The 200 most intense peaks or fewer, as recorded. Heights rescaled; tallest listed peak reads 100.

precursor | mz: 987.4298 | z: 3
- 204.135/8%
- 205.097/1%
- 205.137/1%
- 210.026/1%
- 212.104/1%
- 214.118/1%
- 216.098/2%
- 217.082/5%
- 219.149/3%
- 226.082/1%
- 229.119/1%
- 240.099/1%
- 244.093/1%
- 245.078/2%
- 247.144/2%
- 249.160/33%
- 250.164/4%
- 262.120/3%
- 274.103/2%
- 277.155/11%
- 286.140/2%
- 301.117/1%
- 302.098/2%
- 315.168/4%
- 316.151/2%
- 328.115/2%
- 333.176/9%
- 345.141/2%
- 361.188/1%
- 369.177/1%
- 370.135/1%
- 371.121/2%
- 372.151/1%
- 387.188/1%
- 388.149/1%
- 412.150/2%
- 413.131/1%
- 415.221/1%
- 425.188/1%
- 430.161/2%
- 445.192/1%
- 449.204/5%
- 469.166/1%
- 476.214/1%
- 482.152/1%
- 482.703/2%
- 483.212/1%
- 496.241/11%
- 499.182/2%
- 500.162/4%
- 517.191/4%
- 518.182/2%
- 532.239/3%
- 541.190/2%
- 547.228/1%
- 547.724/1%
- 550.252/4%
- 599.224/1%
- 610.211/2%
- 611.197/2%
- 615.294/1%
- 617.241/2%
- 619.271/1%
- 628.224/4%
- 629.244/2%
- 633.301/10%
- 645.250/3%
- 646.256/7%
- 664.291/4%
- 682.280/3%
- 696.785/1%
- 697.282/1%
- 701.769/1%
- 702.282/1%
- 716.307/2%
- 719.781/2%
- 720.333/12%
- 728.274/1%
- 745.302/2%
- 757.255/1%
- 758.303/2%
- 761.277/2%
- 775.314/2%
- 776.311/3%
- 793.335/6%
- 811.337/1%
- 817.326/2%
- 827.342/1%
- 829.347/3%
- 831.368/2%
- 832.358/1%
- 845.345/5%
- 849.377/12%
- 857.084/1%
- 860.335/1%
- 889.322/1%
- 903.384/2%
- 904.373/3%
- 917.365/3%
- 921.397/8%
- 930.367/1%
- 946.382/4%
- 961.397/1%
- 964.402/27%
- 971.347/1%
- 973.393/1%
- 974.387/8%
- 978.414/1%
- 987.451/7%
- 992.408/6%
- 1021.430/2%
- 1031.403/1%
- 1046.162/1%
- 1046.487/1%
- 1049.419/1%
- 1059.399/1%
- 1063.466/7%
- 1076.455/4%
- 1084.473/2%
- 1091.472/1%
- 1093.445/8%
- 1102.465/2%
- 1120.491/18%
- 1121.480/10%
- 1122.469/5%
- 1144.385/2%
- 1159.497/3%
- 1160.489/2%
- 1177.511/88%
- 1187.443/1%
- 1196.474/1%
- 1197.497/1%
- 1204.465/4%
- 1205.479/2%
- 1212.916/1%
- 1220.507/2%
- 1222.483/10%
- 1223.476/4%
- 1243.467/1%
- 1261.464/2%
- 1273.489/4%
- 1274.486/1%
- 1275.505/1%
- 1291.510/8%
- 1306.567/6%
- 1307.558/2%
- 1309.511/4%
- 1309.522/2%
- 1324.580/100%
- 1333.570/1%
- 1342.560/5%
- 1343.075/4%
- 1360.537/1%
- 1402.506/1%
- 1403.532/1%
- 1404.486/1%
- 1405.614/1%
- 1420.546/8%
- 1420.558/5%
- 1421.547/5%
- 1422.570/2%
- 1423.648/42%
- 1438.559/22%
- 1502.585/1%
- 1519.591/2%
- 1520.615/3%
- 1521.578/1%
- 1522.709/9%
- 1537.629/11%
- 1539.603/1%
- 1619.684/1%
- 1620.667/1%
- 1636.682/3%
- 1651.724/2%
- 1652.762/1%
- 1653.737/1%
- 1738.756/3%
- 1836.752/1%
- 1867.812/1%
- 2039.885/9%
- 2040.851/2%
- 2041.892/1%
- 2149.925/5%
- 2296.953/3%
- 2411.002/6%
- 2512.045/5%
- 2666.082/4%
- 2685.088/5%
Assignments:
y2 204.135
internal-FG 205.097
y2 13C 205.137
internal-GGV 214.118
internal-TN 216.098
internal-DT 217.082
internal-VF-CO 219.149
internal-NE-H2O 226.082
internal-EV 229.119
internal-NE 244.093
internal-DE 245.078
internal-VF 247.144
a2 249.160
a2 13C 250.164
internal-FGG 262.120
internal-GDT 274.103
b2 277.155
internal-LGD 286.140
internal-GDE 302.098
y3-H2O 315.168
y3-NH3 316.151
y3 333.176
internal-TNE 345.141
internal-VFGG 361.188
internal-NEQ 372.151
internal-LGDT 387.188
internal-GDTN 388.149
internal-SEVV 415.221
y7 2+ 425.188
internal-ESEV 445.192
b4 449.204
internal-DESH 469.166
y8 2+ 482.703
y4 496.241
y9 2+ 532.239
b5 550.252
y5-H2O 615.294
y5 633.301
b6 664.291
y6 720.333
b7-H2O 775.314
b7-NH3 776.311
b7 793.335
y7-H2O 831.368
y7-NH3 832.358
y7 849.377
b8-H2O 903.384
b8-NH3 904.373
b8 921.397
y8-H2O 946.382
b9-NH3 961.397
y8 964.402
b9 978.414
y9 1063.466
y20 2+ 1084.473
b10 1093.445
y10-H2O 1102.465
y10 1120.491
y11-H2O 1159.497
y11 1177.511
y22-NH3 2+ 1197.497
b11-H2O 1204.465
b11-H2O 13C 1205.479
b11 1222.483
b12-H2O 1291.510
y12-H2O 1306.567
b12 1309.522
y12 1324.580
y25-H2O 2+ 1333.570
y25 2+ 1342.560
b13-H2O 1420.546
b13-H2O 13C 1421.547
y13 1423.648
b13 1438.559
b14-NH3 1520.615
y14 1522.709
b14 1537.629
b15-NH3 1619.684
b15 1636.682
y17 1867.812
y19 2039.885
y20-H2O 2149.925
y21 2296.953
y22 2411.002
y23 2512.045
y25-H2O 2666.082
Suggested sequence: YLGDTNEQGDESEVVFGGVDESHYEGK 0.99
Modified residues: none
Chemical formula: C126H182N32O51
Calculated mass: 2959.2632 Da
Precursor mass error: +1.5 ppm
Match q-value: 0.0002
From protein: Peptidase A1 domain-containing protein (BJF96_g4159, A0A2J8CLK8)
Location: 224-250
Species: Verticillium dahliae
Measured neutral mass: 2959.268 Da
Termini: one end was not made by the enzyme
Residues whose order the peaks leave open: Y1-L2, G3-D4, G26-K27

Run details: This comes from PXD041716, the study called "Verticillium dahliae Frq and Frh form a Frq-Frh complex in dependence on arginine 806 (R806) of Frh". The sample was prepared from Verticillium dahliae JR2. The digesting enzyme was trypsin. MS used: Q Exactive HF. Multiply charged fragments may be listed at their singly charged m/z, since the data were charge-deconvoluted.